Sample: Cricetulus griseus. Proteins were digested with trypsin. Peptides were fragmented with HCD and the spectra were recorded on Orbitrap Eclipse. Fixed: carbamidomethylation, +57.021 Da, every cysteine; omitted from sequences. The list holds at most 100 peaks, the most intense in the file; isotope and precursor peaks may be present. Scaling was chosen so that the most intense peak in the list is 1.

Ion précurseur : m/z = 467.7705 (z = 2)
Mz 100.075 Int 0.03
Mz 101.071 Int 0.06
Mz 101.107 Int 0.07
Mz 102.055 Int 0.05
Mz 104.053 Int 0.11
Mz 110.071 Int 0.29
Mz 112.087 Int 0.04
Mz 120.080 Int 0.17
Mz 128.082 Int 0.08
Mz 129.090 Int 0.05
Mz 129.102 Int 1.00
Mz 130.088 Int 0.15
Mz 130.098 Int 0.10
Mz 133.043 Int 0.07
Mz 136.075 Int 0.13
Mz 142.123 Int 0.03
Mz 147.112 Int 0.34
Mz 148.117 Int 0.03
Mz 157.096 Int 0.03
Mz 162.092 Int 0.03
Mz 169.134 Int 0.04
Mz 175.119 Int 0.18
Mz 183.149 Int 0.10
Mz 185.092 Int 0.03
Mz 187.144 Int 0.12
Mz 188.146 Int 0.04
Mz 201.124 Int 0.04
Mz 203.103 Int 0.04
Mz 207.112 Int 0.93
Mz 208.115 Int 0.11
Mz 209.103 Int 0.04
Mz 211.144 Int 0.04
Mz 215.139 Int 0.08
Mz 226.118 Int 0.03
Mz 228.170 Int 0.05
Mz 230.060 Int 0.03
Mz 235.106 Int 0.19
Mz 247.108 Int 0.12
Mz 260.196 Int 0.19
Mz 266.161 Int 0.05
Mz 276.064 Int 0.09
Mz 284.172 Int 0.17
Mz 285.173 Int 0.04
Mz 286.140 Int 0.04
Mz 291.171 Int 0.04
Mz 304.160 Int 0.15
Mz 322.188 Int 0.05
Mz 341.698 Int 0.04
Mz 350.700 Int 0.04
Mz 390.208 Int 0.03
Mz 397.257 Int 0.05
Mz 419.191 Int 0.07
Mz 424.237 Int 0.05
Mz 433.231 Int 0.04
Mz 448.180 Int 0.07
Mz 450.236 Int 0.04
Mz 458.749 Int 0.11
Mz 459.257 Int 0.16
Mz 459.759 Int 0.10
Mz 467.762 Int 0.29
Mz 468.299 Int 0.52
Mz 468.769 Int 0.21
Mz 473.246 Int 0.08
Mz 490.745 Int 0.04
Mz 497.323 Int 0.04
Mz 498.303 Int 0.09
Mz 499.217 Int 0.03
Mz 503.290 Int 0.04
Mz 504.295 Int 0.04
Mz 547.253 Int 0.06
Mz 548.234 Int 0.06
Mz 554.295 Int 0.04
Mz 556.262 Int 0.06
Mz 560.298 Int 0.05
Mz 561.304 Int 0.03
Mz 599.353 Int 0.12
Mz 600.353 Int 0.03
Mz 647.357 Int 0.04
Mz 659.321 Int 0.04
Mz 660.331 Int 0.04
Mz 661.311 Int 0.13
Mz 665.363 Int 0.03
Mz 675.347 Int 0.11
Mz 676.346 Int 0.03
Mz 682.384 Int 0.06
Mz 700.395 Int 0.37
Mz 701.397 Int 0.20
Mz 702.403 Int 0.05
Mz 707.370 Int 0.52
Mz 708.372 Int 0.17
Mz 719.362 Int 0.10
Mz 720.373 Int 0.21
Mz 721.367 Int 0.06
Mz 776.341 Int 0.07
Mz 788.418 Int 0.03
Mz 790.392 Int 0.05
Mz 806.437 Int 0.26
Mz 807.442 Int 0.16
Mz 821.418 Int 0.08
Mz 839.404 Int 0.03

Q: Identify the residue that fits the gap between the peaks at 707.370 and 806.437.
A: Difference 99.067, in line with valine (V) (residue mass 99.068).

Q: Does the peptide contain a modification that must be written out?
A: None.

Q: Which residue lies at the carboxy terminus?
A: Lysine, written K.

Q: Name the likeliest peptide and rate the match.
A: {"KVFGNEIK": "secure"}

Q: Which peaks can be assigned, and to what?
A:
- 101.107: a1
- 102.055: imm(E)
- 120.080: imm(F)
- 129.102: y1-H2O
- 130.088: y1-NH3
- 147.112: y1
- 148.117: y1 iso1
- 211.144: b2-NH3
- 228.170: b2
- 260.196: y2
- 448.180: internal FGNE
- 459.257: precursor-NH3 2+
- 459.759: precursor-NH3 2+ iso1
- 560.298: y5
- 561.304: y5 iso1
- 675.347: b6
- 676.346: b6 iso1
- 707.370: y6
- 708.372: y6 iso1
- 788.418: b7
- 806.437: y7
- 807.442: y7 iso1